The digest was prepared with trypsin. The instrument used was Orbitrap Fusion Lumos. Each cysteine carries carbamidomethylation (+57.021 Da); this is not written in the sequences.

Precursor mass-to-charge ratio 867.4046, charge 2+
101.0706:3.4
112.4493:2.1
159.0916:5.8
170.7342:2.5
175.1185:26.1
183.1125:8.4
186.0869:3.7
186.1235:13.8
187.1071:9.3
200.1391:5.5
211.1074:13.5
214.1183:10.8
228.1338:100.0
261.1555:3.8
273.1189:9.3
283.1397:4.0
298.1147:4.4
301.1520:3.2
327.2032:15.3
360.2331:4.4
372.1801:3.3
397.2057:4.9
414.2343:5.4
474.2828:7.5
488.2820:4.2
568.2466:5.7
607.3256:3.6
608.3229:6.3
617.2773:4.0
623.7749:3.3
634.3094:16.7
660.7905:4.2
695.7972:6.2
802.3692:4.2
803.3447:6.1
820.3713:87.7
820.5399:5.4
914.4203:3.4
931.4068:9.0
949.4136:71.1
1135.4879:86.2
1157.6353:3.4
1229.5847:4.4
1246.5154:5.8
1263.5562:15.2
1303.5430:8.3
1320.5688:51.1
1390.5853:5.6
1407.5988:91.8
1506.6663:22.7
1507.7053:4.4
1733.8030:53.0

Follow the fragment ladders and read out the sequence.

Neutral mass 1732.795 Da (precursor m/z 867.4046, 2+).

y series, C-terminal end first, starting from the mass of water plus a proton (19.018):
y1 175.1185: +156.1007 = R
y3 360.2331: +185.1146 = perhaps G + K (order unknown)
y4 474.2828: +114.0497 = N
y5 634.3094: +160.0266 = C(+57.02)
y(n) 820.3713: +186.0619 = perhaps W, or A + D, or E + G (order unknown)
y(n) 949.4136: +129.0423 = E
y(n) 1135.4879: +186.0743 = W
y(n) 1263.5562: +128.0683 = Q
y(n) 1320.5688: +57.0126 = G
y(n) 1407.5988: +87.0300 = S
y(n) 1506.6663: +99.0675 = V
Remaining mass between the last y ion and MH+: 227.14 = perhaps A + R, or L/I + N, or Q + V (order unknown)

b ladder (N-terminus first), start = proton (1.007):
b2 228.1338: +227.1265 = perhaps A + R, or L/I + N, or Q + V (order unknown)
b3 327.2032: +99.0694 = V
b4 414.2343: +87.0311 = S
b(n) 914.4203: +500.1860 = unidentified residues

That gives (227.1265 Da)VSGQWE(186.0619 Da)CN(185.1146 Da)R; these steps do not settle the rest.

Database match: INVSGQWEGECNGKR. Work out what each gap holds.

IN accounts for the 227.1265 gap (calc. 227.127).
GE accounts for the 186.0619 gap (calc. 186.064).
GK accounts for the 185.1146 gap (calc. 185.116).
Whole peptide: calculated 1732.795 Da, measured 1732.795.

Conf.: almost certain
Ions assigned: 101.07 immonium Q, 159.09 immonium W, 175.12 y1, 186.09 int(GQ), 186.12 int(GK), 187.11 int(VS), 200.14 a2, 211.11 b2-NH3, 214.12 int(NV), 228.13 b2, 273.12 int(SGQ), 283.14 int(NVS-H2O), 301.15 int(NVS), 327.20 b3, 360.23 y3, 397.21 b4-NH3, 414.23 b4, 474.28 y4, 568.25 y9++, 617.28 y5-NH3, 623.77 y10-NH3++, 634.31 y5, 660.79 y11++, 695.80 y12-NH3++, 802.37 y7-H2O, 803.34 y7-NH3, 820.37 y7, 914.42 b8, 931.41 y8-H2O, 949.41 y8, 1135.49 y9, 1246.52 y10-NH3, 1263.56 y10, 1303.54 y11-NH3, 1320.57 y11, 1390.59 y12-NH3, 1407.60 y12, 1506.67 y13, 1733.80 parent